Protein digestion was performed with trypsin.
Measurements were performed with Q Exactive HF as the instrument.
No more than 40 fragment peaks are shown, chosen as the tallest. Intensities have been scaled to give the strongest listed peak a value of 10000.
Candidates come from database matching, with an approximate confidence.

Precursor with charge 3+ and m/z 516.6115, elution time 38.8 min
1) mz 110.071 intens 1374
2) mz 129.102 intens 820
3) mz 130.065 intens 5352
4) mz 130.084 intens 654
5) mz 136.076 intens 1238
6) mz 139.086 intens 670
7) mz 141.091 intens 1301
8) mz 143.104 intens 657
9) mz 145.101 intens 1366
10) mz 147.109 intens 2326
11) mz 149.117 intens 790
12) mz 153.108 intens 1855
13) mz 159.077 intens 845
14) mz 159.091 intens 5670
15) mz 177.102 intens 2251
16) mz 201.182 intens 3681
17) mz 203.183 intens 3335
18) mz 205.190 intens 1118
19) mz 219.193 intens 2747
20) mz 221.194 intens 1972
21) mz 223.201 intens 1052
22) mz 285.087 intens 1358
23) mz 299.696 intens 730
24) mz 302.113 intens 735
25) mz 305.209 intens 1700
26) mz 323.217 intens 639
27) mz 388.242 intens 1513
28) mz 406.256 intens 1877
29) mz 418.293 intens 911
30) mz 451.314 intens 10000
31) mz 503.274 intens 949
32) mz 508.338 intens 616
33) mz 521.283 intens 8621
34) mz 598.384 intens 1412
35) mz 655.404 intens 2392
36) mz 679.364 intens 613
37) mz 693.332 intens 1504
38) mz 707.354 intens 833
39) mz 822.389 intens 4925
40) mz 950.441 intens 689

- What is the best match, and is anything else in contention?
  (itraq8)-TDWDAGFK(itraq8) (99%)

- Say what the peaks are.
  immonium W 159.091 | y2++ 299.696 | int. DW 302.113 | tag ion 305.209 | b1 406.256 | y1 451.314 | b2-H2O 503.274 | b2 521.283 | y2 598.384 | y3 655.404 | a3 679.364 | b3 707.354 | b4 822.389 | b6 950.441

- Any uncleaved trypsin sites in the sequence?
  No, none.